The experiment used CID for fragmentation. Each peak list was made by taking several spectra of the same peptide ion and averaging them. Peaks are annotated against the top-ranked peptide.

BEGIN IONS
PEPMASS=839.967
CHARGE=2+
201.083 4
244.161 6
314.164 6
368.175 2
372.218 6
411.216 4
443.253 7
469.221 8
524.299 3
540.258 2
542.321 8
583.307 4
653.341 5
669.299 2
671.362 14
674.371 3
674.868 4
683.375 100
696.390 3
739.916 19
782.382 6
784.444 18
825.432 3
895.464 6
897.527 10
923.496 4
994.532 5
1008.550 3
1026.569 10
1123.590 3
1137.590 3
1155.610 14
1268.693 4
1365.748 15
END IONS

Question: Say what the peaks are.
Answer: y12++ 683.375, y13++ 739.916, y7 784.444, y12 1365.748, y6 671.362, y10 1155.610, y9 1026.569, y8 897.527, internal PIEE 469.221, y5 542.321, y4 443.253, b7 782.382, y3 372.218, b3 314.164, b8 895.464, y2 244.161, b6 653.341, b2 201.083, b4 411.216, y12-NH3++ 674.868, y11 1268.693, y12-H2O++ 674.371, b9 1008.550, b5 524.299, b10 1137.590

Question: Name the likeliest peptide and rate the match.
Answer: AEIPIEEILEVAQPK - 99%

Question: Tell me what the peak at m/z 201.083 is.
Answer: m/z 201.083, ion b2, the first 2 residues (AE), charge 1+.

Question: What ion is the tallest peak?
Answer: Assignment for m/z 683.375: y12++, i.e. the last 12 residues (PIEEILEVAQPK), charge 2+.